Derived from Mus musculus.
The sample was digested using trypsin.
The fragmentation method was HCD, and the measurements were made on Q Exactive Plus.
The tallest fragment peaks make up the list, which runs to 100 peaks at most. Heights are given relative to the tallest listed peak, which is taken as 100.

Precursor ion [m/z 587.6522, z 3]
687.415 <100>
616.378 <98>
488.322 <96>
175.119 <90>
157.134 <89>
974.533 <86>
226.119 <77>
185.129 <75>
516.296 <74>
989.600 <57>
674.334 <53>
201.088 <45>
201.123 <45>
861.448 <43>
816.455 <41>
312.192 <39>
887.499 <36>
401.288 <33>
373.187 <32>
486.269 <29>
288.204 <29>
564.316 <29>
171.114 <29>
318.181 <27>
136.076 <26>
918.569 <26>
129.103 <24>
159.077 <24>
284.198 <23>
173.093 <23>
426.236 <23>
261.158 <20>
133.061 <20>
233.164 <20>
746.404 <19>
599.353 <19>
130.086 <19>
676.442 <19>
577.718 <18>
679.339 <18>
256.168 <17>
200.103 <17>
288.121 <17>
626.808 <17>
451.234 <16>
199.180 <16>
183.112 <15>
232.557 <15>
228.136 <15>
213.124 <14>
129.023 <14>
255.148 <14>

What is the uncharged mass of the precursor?
From (m/z − 1.00728) × 3 we get 1759.935 Da.

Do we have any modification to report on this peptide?
Nope.

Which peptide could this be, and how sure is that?
LGMPQFLSAEAQSLLR (confidence 0.99)

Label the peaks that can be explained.
y6 (687.415), y5 (616.378), y4 (488.322), y1 (175.119), y9 (974.533), b6 (674.334), y7 (816.455), y8 (887.499), y3 (401.288), PQF internal (373.187), PQFL internal (486.269), y2 (288.204), b2 (171.114), y5-NH3 (599.353), SAE internal (288.121)
Likely co-fragmented peptide: ALAELFGLLVK (2+, m/z 587.37): b2 (185.129), b3 (256.168), y6 (676.442), y8 (918.569), y9 (989.600)